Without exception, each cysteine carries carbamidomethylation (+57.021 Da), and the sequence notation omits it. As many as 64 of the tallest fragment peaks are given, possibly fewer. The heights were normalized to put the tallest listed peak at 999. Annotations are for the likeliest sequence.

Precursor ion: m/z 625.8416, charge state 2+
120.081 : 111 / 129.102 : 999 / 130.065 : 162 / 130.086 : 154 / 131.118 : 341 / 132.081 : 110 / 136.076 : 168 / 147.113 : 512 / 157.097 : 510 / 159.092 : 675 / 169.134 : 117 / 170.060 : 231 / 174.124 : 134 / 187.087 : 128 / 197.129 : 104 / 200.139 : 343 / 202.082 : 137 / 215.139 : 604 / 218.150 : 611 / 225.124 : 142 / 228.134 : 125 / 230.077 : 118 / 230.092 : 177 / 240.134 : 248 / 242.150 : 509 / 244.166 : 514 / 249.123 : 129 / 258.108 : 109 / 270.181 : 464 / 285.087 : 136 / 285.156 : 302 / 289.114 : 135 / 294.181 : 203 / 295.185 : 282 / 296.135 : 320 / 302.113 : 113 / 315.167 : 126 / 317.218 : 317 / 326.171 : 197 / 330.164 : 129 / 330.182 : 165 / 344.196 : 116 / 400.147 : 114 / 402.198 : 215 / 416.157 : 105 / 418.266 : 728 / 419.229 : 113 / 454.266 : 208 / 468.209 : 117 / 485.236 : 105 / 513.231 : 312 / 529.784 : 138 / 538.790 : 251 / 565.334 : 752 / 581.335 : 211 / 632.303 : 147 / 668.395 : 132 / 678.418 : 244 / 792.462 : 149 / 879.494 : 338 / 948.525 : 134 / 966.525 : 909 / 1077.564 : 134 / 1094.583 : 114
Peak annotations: y1 (147.113) | y2 (218.150) | y3 (317.218) | y4 (418.266) | y5 (565.334) | y6 (678.418) | y7 (792.462) | y8 (879.494) | y9 (966.525) | y10 (1094.583) | b1 (157.097) | b2 (285.156) | y1-NH3 (130.086) | y2-H2O (200.139) | y10-NH3 (1077.564) | y10-H2O²⁺ (538.790) | a1 (129.102) | a3 (344.196) | int(SN) (202.082) | int(NI) (228.134) | int(FT) (249.123) | int(SSN) (289.114) | int(SNI) (315.167) | int(SSNI) (402.198) | int(FTVA) (419.229) | immonium F (120.081)
Potential peptides:
* [Carbamyl]-LQSSNIFTVAK [firm]
Mass error: +1.6 ppm; Matched intensity: 51%; Cleavages seen: 10 of 10; Protein: AP-1 complex subunit beta-1 (AP1B1, Q10567); Residues: 877-887; Order not fixed by the main ion series: none

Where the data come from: The sample material stems from Homo sapiens. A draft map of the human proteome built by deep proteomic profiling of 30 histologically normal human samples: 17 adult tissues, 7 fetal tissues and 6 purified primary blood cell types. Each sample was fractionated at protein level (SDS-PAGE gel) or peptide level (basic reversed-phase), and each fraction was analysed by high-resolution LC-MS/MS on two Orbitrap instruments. Sample details: clinical group: histologically normal; time: adult; material: monocytes; extract: basic reversed-phase peptide fractionation; method: basic reversed-phase fractionation, LTQ Orbitrap Elite; fraction: 21. The proteins were cleaved with trypsin. Which fragmentation method? HCD.